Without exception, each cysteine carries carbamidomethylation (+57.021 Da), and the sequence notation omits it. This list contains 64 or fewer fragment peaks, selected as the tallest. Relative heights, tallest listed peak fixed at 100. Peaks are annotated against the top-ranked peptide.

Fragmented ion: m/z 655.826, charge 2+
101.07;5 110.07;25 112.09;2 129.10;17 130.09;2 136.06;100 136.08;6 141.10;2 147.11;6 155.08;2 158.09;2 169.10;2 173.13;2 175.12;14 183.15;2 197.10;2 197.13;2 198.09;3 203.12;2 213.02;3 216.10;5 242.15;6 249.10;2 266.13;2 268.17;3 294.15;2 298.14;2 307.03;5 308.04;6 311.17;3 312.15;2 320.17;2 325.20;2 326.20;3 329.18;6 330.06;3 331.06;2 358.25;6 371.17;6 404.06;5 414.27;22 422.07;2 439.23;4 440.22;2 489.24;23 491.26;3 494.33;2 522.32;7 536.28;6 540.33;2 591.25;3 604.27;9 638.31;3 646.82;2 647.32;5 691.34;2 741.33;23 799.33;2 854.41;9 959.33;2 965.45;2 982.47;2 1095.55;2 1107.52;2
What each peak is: y1 (175.12) | y4 (489.24) | y5 (604.27) | y6 (741.33) | y6(2+) (371.17) | y7 (854.41) | y8 (982.47) | y9 (1095.55) | b2 (216.10) | b3 (329.18) | b8(2+) (440.22) | y1-17 (158.09) | y8-17 (965.45) | b2-18 (198.09) | b3-18 (311.17) | b3-17 (312.15) | b4-18 (439.23) | a1 (101.07) | prec-18(2+) (646.82) | prec-17(2+) (647.32) | imm(H) (110.07) | imm(R-17) (112.09)
Possible sequences:
1. QSLQIHDGQER: 99%
Mods: none | Molecular formula: C53H87N19O20 | Intensity explained: 38% | Bond coverage: 8 of 10 | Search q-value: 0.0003 | Protein: Glucan synthesis regulatory protein (cot-2, P38678) | Protein positions: 177-187 | Protein's organism: Neurospora crassa | Residues whose order the peaks leave open: Q1-S2, Q9-E10

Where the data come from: Species: Neurospora crassa. The proteins were cleaved with trypsin. Data acquired on Q Exactive.